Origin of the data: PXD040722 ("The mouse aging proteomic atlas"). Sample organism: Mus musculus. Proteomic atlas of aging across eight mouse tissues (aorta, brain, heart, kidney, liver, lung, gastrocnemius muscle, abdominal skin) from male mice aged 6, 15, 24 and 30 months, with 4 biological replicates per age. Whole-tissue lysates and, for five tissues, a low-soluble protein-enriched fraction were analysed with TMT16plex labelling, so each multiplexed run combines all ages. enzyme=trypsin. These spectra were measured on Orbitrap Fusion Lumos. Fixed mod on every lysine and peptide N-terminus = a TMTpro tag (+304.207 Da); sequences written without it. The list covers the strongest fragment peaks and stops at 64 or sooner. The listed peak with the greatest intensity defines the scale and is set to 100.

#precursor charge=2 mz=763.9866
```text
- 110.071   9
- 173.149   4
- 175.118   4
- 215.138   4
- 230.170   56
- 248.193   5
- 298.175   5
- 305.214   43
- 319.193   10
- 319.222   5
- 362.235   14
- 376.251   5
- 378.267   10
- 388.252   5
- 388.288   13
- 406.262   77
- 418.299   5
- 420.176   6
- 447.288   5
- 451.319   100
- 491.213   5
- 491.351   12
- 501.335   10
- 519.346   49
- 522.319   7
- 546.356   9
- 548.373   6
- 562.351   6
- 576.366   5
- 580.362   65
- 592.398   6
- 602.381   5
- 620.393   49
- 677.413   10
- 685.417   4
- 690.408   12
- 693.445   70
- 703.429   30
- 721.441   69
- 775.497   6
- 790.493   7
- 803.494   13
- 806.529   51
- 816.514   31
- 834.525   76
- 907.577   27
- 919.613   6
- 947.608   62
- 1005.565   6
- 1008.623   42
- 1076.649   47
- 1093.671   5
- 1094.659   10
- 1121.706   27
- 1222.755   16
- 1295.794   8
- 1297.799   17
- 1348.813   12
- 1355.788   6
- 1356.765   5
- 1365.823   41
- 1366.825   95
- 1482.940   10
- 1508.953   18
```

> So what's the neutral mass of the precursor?
1525.959 Da, obtained as 2 × (m/z − 1.00728).

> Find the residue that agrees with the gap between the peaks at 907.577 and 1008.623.
The separation is 101.046, consistent with threonine (T) at residue mass 101.048.

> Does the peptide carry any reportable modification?
No reportable modification.

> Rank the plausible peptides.
TLTTLLEK, probability 0.99

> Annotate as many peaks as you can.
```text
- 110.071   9 [none]
- 173.149   4 [none]
- 175.118   4 [none]
- 215.138   4 [int(LT)]
- 230.170   56 [none]
- 248.193   5 [none]
- 298.175   5 [none]
- 305.214   43 [tag ion]
- 319.193   10 [none]
- 319.222   5 [none]
- 362.235   14 [none]
- 376.251   5 [none]
- 378.267   10 [a1]
- 388.252   5 [none]
- 388.288   13 [none]
- 406.262   77 [b1]
- 418.299   5 [none]
- 420.176   6 [none]
- 447.288   5 [none]
- 451.319   100 [y1]
- 491.213   5 [none]
- 491.351   12 [a2]
- 501.335   10 [b2-H2O]
- 519.346   49 [b2]
- 522.319   7 [none]
- 546.356   9 [none]
- 548.373   6 [none]
- 562.351   6 [y2-H2O]
- 576.366   5 [none]
- 580.362   65 [y2]
- 592.398   6 [a3]
- 602.381   5 [b3-H2O]
- 620.393   49 [b3]
- 677.413   10 [none]
- 685.417   4 [none]
- 690.408   12 [none]
- 693.445   70 [y3]
- 703.429   30 [b4-H2O]
- 721.441   69 [b4]
- 775.497   6 [none]
- 790.493   7 [none]
- 803.494   13 [none]
- 806.529   51 [y4]
- 816.514   31 [b5-H2O]
- 834.525   76 [b5]
- 907.577   27 [y5]
- 919.613   6 [a6]
- 947.608   62 [b6]
- 1005.565   6 [none]
- 1008.623   42 [y6]
- 1076.649   47 [b7]
- 1093.671   5 [none]
- 1094.659   10 [none]
- 1121.706   27 [y7]
- 1222.755   16 [none]
- 1295.794   8 [none]
- 1297.799   17 [none]
- 1348.813   12 [none]
- 1355.788   6 [none]
- 1356.765   5 [none]
- 1365.823   41 [none]
- 1366.825   95 [none]
- 1482.940   10 [none]
- 1508.953   18 [none]
```

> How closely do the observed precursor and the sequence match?
The mass error is +0.7 ppm, as the calculated m/z is 763.9861.

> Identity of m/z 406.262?
The identity of the m/z 406.262 peak is b1: the first residue (T), charge 1+.

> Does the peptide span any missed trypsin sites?
Zero.